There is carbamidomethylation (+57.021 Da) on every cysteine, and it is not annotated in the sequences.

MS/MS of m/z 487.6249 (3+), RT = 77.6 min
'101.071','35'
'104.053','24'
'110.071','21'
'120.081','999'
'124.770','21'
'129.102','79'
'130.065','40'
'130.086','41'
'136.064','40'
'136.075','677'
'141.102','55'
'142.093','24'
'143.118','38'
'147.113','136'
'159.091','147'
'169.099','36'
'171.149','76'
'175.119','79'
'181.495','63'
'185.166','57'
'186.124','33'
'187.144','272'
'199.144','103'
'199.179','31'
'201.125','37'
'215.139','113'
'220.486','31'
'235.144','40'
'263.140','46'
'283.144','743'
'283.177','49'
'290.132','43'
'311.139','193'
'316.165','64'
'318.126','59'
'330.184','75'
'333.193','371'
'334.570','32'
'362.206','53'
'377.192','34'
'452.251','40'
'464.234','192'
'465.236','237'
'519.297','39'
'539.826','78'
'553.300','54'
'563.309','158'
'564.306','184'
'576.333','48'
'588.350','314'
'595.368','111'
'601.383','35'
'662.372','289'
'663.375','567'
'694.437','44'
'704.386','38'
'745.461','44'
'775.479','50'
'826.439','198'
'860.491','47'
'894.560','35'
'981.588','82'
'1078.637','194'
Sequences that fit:
1. TLAPPSSLVALVHR 0.99
PTMs: none; Formula: C66H113N19O18; Calculated monoisotopic mass: 1459.8511 Da; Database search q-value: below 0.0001; Protein: RAP domain-containing protein (TGME49_270150, S8G9H8); Position in protein: 938-951; Taxon: Toxoplasma gondii; Neutral mass: 1459.853 Da; Residues the ladder does not order: T1-L2, S7-L8, A10-H13
Peaks accounted for:
mz,ion
110.071,H immonium
175.119,y1
187.144,a2
215.139,b2
539.826,y10++
588.350,y11++
595.368,y5
694.437,y6
894.560,y8
981.588,y9
1078.637,y10

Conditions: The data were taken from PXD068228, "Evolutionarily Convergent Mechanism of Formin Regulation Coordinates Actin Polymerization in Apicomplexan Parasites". The sample is from Toxoplasma gondii ME49. Proteolytic enzyme: trypsin. The spectra were recorded on Orbitrap Eclipse.